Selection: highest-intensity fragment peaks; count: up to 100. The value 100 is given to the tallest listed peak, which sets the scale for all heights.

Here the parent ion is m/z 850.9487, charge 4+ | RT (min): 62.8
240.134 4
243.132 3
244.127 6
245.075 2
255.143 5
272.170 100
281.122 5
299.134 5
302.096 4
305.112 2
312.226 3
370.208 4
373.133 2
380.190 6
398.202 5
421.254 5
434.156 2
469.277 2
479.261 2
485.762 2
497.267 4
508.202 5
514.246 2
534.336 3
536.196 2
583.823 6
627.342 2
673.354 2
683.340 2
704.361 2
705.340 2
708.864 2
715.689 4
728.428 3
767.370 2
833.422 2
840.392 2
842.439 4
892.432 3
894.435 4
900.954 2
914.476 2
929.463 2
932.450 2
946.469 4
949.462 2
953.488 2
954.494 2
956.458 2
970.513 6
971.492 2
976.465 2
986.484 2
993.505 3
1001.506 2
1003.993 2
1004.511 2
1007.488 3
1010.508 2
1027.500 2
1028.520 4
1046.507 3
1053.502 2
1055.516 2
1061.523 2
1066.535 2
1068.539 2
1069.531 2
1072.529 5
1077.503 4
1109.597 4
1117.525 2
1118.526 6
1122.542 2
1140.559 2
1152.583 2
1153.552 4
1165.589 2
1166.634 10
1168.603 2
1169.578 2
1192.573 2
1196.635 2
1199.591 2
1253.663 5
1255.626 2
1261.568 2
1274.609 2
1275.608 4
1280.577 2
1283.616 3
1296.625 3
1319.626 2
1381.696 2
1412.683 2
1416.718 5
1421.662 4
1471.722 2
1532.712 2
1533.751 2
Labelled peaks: 421.254 y_3 +FVR, 534.336 y_4 +I, 728.428 y_5 +H[+57.0215], 970.513 y_7 +NQ, 485.762 y_7(2+), 1166.634 y_9 +PV, 583.823 y_9(2+), 1253.663 y_10 +S, 627.342 y_10(2+), 1416.718 y_11 +Y, 708.864 y_11(2+), 1003.993 y_17(2+), 1072.529 y_18(2+) +H, 312.226 b_3 +VVL, 900.954 b_16(2+), 953.488 y_7-NH3, 1471.722 y_25-H2O(2+), 892.432 b_16-NH3(2+), 954.494 y_7-NH3 M+1
Proposed peptide: VVLEKFDIELAHGGYELAYSPVNQH[+57.0215]IFVR
Assignment confidence: tentative, 40%
Not ruled out: other, tentative, 60%
Precursor neutral mass: 3399.766 Da

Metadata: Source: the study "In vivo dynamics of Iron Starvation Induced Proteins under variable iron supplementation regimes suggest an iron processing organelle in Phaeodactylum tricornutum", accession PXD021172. The origin of the sample is Phaeodactylum tricornutum. Sample details: material: cells. Enzyme used for proteolysis: trypsin. Instrument = Q Exactive Plus.